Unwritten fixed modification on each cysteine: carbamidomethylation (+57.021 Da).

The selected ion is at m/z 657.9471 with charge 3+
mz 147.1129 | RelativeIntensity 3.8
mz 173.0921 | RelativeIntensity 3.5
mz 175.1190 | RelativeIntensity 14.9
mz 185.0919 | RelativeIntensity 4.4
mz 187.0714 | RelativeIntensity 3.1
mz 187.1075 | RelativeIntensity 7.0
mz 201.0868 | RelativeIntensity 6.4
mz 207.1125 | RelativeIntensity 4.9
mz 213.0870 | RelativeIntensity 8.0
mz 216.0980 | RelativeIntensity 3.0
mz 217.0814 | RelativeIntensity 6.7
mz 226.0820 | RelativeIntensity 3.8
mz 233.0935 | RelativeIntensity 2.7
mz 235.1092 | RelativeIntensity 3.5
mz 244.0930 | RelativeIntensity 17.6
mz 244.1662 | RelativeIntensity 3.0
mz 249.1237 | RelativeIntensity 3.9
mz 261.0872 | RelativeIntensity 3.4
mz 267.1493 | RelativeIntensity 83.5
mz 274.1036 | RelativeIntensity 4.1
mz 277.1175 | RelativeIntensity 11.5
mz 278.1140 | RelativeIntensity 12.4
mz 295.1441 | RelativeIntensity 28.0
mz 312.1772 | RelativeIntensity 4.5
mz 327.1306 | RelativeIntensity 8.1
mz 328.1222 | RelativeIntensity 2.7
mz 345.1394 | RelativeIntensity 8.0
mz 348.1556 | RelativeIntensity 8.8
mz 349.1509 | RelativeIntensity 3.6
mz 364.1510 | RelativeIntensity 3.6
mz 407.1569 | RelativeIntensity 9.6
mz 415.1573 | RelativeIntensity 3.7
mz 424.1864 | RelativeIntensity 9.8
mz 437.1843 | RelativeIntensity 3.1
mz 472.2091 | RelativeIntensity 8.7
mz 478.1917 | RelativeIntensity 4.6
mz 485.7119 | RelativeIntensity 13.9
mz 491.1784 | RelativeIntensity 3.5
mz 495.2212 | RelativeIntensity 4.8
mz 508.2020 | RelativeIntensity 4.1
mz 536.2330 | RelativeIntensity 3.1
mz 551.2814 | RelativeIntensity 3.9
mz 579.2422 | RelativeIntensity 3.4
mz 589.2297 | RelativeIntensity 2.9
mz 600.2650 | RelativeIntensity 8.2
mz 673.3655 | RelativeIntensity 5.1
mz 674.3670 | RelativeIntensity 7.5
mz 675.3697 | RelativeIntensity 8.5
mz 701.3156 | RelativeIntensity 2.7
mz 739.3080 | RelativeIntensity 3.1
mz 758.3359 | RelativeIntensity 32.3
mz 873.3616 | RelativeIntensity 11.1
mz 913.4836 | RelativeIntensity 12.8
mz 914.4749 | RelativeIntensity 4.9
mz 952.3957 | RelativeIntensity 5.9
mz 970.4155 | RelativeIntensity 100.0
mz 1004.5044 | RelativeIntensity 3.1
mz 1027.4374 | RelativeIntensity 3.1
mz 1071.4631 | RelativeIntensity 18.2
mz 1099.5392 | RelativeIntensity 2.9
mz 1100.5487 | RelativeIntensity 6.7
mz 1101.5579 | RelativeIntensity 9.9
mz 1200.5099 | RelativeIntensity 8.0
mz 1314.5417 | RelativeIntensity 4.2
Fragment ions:
175.12 y1
312.18 y2
472.21 y3
600.27 y4
701.32 y5
758.34 y6
873.36 y7
437.18 y7++
970.42 y8
485.71 y8++
1071.46 y9
536.23 y9++
1200.51 y10
1314.54 y11
739.31 y12++
295.14 b2
424.19 b3
495.22 b4
952.40 y8-H2O
267.15 a2
173.09 EA-CO internal
185.09 PD-CO internal
201.09 EA internal
207.11 AY-CO internal
213.09 PD internal
216.10 NE-CO internal
226.08 NE-H2O internal
235.11 AY internal
244.09 NE internal
249.12 FE-CO internal
274.10 DGT internal
277.12 FE internal
278.11 YN internal
327.13 NET-H2O internal
345.14 NET internal
348.16 FEA internal
349.15 AYN internal
364.15 EAY internal
407.16 YNE internal
478.19 EAYN internal
508.20 YNET internal
Likeliest peptide: FFEAYNETPDGTQCHR, high
Explained intensity: 82%
Cleavages seen: 14 of 15
Source protein: NADH dehydrogenase [ubiquinone] 1 alpha subcomplex subunit 11 (Ndufa11, Q80W89)
Species: Rattus norvegicus
Observed mass: 1970.819 Da

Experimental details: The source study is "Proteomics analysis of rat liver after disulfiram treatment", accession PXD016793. Organism: Rattus norvegicus. Sample details: strain: Sprague-Dawley; material: liver; treatment: none (standard diet alone); dose: 0 mg/kg body weight; medium: standard diet; time: 12 weeks. The sample was digested using trypsin. The instrument in this experiment was Q Exactive; ions were fragmented by HCD.